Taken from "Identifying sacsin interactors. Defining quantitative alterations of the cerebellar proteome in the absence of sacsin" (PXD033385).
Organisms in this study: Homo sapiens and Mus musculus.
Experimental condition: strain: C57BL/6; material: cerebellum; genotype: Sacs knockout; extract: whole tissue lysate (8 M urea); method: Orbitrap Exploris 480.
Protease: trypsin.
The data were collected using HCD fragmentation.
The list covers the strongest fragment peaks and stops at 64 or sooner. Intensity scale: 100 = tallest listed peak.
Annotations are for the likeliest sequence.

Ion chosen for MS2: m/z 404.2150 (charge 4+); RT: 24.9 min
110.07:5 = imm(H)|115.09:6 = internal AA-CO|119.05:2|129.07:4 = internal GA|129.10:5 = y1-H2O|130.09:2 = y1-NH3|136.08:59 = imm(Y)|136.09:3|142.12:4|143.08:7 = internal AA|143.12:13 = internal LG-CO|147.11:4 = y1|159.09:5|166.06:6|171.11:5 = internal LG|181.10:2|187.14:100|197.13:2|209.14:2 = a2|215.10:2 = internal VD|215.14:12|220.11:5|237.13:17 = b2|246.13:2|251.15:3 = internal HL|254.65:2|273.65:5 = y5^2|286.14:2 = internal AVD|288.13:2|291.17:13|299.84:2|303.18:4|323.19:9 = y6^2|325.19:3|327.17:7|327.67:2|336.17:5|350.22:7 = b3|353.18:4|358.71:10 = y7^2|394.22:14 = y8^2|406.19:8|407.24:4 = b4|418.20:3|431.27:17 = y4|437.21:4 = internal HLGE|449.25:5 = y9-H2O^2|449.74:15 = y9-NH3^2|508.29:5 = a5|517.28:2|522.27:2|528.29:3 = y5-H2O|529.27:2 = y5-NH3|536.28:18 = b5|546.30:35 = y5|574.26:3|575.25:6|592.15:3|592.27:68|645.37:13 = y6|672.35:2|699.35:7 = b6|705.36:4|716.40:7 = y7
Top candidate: VHLGEYQAAVDGARK (confidence 0.99)
PTMs: none | Mass error: -0.8 ppm | Intensity explained: 52% | Backbone bonds with an ion: 11 of 14 | Measured neutral mass: 1612.831 Da | Order not shown by the fragments: V1-H2, G12-R14